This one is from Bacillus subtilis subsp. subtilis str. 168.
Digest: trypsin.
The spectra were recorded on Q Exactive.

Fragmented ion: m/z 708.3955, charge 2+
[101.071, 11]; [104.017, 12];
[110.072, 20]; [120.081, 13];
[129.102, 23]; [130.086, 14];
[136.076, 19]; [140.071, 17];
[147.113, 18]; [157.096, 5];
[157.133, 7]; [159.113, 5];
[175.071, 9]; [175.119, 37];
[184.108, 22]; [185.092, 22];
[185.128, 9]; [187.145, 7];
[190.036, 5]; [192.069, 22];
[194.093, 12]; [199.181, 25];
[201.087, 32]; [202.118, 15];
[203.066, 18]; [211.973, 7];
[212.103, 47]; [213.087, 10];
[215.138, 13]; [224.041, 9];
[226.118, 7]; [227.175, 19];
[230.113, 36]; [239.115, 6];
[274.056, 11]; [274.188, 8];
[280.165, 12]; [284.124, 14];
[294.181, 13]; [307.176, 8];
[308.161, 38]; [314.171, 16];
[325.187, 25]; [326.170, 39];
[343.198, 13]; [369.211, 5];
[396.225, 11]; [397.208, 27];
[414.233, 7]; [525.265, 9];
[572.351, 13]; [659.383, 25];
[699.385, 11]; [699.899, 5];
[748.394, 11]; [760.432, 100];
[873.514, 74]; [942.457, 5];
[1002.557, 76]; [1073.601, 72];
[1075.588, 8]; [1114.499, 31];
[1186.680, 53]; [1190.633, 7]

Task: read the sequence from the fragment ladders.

The neutral mass of the precursor (m/z 708.3955, 2+) is 1414.776 Da.

y series (read from the C-terminus; start 19.018, water plus a proton):
y1 175.119: +156.101 = R
y2 274.188: +99.069 = V
y? 572.351: +298.163 = a stretch that the mass alone does not identify
y? 659.383: +87.032 = S
y? 760.432: +101.049 = T
y? 873.514: +113.082 = L/I
y? 1002.557: +129.043 = E
y? 1073.601: +71.044 = A
y? 1186.680: +113.079 = L/I
From: last y ion; to: whole peptide (MH+); difference: 229.10 = a gap, perhaps Q + T

Start at 1.007 (a proton) and follow the b series from the N-terminus:
b2 230.113: +229.106 = a gap, perhaps Q + T
b3 343.198: +113.085 = L/I
b4 414.233: +71.035 = A

So far the sequence reads (229.106 Da)LAELTS(298.163 Da)VR, with masses in place of the unread parts. Each L may be isoleucine.

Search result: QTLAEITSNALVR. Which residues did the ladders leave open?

229.106 = QT (calculated 229.106)
298.163 = NAL (calculated 298.164)
Its calculated mass is 1414.778 Da, and the precursor gives 1414.776.

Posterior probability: 0.99
Fragment assignments: 101.071 -> a1; 157.133 -> LA-CO internal; 175.119 -> y1; 185.128 -> LA internal; 187.145 -> TL-CO internal; 201.087 -> AE internal; 202.118 -> a2; 212.103 -> b2-H2O; 213.087 -> b2-NH3; 215.138 -> TL internal; 230.113 -> b2; 274.188 -> y2; 314.171 -> LAE internal; 325.187 -> b3-H2O; 326.170 -> b3-NH3; 343.198 -> b3; 396.225 -> b4-H2O; 397.208 -> b4-NH3; 414.233 -> b4; 525.265 -> b5-H2O; 572.351 -> y5; 659.383 -> y6; 699.385 -> parent-H2O^2+; 760.432 -> y7; 873.514 -> y8; 1002.557 -> y9; 1073.601 -> y10; 1186.680 -> y11